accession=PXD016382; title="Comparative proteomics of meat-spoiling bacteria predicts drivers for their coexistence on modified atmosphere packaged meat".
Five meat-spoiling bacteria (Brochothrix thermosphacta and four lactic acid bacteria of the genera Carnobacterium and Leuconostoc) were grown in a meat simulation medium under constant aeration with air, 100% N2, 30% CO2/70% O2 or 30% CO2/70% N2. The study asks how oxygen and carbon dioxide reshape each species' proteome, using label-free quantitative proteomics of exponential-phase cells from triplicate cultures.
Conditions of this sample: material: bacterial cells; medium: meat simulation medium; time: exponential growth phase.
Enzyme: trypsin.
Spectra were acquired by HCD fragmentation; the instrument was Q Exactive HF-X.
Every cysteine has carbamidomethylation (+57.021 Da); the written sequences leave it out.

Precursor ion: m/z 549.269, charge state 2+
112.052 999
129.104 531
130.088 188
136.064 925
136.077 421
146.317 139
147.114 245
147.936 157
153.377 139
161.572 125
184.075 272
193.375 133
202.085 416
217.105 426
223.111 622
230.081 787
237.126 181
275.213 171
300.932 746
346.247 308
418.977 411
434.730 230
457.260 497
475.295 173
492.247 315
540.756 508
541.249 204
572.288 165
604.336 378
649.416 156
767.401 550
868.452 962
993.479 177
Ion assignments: y(1) at 147.114; y(2) at 275.213; y(3) at 346.247; y(4) at 475.295; y(5) at 604.336; y(6) at 767.401; y(7) at 868.452; y(7)++ at 434.730; y(8)++ at 492.247; b(2) at 230.081; y(1)-H2O at 129.104; y(1)-NH3 at 130.088; a(2) at 202.085; parent-NH3++ at 540.756; imm(Y) at 136.077
Rank 1: NDTYEEAKK (99%)
Modified residues: none
Chemical formula: C46H72N12O19
Calculated monoisotopic mass: 1096.5037 Da
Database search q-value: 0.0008
Precursor neutral mass: 1096.523 Da
Order taken from the database: none